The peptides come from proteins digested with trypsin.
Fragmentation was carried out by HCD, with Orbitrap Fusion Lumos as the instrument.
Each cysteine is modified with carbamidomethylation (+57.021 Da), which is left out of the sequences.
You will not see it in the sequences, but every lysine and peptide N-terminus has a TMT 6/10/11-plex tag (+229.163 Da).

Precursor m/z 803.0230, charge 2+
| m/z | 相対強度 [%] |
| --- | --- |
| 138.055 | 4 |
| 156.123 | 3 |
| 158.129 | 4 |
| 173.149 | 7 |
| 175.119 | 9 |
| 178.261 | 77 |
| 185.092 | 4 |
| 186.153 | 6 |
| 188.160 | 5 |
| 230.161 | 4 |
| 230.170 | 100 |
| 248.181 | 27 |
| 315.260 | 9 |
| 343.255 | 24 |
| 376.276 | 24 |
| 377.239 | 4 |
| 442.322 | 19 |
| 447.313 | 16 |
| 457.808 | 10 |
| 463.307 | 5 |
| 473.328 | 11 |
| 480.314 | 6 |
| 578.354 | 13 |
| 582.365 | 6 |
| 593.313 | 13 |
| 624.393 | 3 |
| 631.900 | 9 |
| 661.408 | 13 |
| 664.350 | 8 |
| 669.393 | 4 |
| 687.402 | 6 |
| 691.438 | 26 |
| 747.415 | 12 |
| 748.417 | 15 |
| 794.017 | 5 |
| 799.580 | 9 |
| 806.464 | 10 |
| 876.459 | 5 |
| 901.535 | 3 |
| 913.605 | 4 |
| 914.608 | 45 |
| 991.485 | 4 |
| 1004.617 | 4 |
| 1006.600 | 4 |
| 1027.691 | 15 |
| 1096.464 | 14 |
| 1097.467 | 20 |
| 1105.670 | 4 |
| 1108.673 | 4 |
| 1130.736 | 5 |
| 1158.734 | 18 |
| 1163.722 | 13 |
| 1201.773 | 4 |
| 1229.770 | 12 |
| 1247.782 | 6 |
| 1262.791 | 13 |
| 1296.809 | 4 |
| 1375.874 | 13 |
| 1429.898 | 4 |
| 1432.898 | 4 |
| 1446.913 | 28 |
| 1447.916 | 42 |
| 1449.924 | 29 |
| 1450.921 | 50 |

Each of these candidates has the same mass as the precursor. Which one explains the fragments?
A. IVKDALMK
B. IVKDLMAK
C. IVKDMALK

B. Matched b and y ions: 13 for A, 17 for B and 13 for C.

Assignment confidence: secure, 99%
Ions assigned:
230.170	whole tag
315.260	a1+
343.255	b1+
376.276	y1+
442.322	b2+
447.313	y2+
457.808	b4++
578.354	y3+
582.365	y6++
631.900	y7++
691.438	y4+
794.017	p-H2O++
799.580	b3+
806.464	y5+
914.608	b4+
1027.691	b5+
1130.736	a6+
1158.734	b6+
1163.722	y6+
1201.773	a7+
1229.770	b7+
1262.791	y7+